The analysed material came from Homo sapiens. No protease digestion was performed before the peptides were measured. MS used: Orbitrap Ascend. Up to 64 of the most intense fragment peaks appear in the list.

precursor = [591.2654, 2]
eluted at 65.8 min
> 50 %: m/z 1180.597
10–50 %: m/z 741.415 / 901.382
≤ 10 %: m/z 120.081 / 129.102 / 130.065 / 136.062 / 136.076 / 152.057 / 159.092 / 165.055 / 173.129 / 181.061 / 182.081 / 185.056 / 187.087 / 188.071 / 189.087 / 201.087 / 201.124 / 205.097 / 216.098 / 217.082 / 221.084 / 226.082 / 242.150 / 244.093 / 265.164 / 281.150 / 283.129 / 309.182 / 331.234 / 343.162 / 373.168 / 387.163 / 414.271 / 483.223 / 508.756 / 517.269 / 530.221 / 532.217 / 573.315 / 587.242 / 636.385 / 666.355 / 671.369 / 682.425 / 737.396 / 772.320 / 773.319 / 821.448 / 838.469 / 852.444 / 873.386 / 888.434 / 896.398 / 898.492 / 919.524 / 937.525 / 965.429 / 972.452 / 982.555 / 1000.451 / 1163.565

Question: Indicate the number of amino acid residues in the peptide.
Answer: 9 residues in total.

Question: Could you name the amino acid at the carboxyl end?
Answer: Tyrosine (Y)

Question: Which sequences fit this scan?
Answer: REDEGWQVY, probability 0.99

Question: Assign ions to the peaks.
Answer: {"136.076": "immonium Y", "159.092": "immonium W", "182.081": "y1", "281.150": "y2", "387.163": "b6++", "530.221": "b4", "587.242": "b5", "773.319": "b6", "873.386": "a7", "901.382": "b7", "972.452": "a8", "1000.451": "b8"}

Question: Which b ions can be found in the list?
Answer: b4, b5, b6, b7 and b8.